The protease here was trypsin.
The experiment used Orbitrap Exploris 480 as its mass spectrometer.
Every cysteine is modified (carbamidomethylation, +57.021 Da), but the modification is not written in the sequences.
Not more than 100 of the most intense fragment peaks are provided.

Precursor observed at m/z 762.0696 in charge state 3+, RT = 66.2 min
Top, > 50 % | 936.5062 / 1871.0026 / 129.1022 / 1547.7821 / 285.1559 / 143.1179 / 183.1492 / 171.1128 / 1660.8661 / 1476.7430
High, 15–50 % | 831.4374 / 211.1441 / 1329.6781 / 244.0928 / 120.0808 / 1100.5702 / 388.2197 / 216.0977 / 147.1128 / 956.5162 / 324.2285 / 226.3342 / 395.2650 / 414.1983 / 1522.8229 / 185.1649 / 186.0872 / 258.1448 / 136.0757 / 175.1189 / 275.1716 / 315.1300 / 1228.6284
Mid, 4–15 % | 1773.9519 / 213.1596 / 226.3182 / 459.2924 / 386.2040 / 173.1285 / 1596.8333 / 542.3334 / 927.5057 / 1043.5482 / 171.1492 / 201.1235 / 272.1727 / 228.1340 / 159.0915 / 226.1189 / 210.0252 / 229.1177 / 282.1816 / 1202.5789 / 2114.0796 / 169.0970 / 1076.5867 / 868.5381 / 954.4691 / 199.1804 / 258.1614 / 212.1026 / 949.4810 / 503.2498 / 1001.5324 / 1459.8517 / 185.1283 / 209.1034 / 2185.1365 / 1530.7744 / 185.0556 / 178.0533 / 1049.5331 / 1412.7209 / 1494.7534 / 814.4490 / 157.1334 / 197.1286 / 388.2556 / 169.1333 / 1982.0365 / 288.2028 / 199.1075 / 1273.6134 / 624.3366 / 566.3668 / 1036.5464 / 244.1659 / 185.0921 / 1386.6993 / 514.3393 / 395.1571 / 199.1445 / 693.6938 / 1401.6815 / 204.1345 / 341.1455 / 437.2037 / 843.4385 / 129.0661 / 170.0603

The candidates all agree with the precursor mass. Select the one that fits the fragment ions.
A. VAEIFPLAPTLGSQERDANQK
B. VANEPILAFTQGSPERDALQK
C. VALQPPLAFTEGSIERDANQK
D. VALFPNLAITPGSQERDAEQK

B: VANEPILAFTQGSPERDALQK. Matched b and y ions stand at 5 for A, 20 for B, 5 for C and 5 for D.

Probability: 99%
Matched peaks:
| m/z | ion |
|---|---|
| 147.1128 | y_1 +K |
| 275.1716 | y_2 +Q |
| 388.2556 | y_3 +L |
| 459.2924 | y_4 +A |
| 956.5162 | y_8 |
| 1043.5482 | y_9 +S |
| 1100.5702 | y_10 +G |
| 1228.6284 | y_11 +Q |
| 1329.6781 | y_12 +T |
| 1476.7430 | y_13 +F |
| 1547.7821 | y_14 +A |
| 1660.8661 | y_15 +L |
| 1773.9519 | y_16 +I |
| 1871.0026 | y_17 +P |
| 2114.0796 | y_19 +NE |
| 2185.1365 | y_20 +A |
| 171.1128 | b_2 +VA |
| 285.1559 | b_3 +N |
| 414.1983 | b_4 +E |
| 624.3366 | b_6 +PI |
| 129.1022 | y_1-H2O |
| 258.1448 | y_2-NH3 |
| 1982.0365 | y_18-H2O |
| 143.1179 | a_2 |
| 386.2040 | a_4 |
| 157.1334 | internal LA-CO |
| 183.1492 | internal PI-CO |
| 185.0921 | internal SP |
| 185.1283 | internal LA |
| 186.0872 | internal AN |
| 211.1441 | internal PI |
| 216.0977 | internal NE-CO |
| 244.0928 | internal NE |
| 315.1300 | internal ANE |
| 324.2285 | internal PIL |
| 341.1455 | internal NEP |
| 395.2650 | internal PILA |
| 542.3334 | internal PILAF |
| 120.0808 | F immonium |